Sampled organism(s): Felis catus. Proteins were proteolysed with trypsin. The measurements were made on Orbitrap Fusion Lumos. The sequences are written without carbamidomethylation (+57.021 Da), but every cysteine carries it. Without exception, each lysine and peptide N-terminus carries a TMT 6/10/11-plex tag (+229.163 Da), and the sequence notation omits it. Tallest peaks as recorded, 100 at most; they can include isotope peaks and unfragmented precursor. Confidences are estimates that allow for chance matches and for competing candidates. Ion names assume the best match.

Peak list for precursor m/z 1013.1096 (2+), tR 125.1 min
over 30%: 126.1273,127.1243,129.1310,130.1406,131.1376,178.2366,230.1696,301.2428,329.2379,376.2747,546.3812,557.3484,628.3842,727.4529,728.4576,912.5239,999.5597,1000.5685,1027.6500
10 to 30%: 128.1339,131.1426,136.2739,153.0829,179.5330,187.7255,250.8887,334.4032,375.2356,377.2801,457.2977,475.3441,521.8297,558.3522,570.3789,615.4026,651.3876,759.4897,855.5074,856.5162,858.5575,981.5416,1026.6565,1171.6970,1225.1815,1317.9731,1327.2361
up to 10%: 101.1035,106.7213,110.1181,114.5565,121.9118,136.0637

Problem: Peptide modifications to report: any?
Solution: None to report.

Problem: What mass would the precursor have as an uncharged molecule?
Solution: That works out to 2024.205 Da: (m/z − 1.00728) × 2.

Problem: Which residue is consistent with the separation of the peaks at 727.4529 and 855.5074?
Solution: Taking the difference yields 128.0545, in agreement with glutamine (Q), residue mass 128.0586.

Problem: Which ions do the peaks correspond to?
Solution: [(376.2747, "y1"), (475.3441, "y2"), (546.3812, "y3"), (759.4897, "y5"), (858.5575, "y6"), (1026.6565, "y8"), (329.2379, "b1"), (557.3484, "b3"), (628.3842, "b4"), (727.4529, "b5"), (855.5074, "b6"), (912.5239, "b7"), (999.5597, "b8"), (301.2428, "a1"), (230.1696, "cleaved tag"), (126.1273, "reporter"), (127.1243, "reporter"), (128.1339, "reporter"), (129.1310, "reporter"), (130.1406, "reporter"), (131.1376, "reporter"), (131.1426, "reporter"), (377.2801, "y1 isotope"), (558.3522, "b3 isotope"), (728.4576, "b5 isotope"), (856.5162, "b6 isotope"), (1000.5685, "b8 isotope")]

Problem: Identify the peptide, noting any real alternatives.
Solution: VLDAVQGSPAVNVAVK, confident, 99%

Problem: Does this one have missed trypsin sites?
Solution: Missed cleavages: none.

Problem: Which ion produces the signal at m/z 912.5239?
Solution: m/z 912.5239, ion b7, the first 7 residues (VLDAVQG), charge 1+.

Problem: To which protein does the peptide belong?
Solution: Transthyretin (TTR, M3WEV9), residues 35 to 50.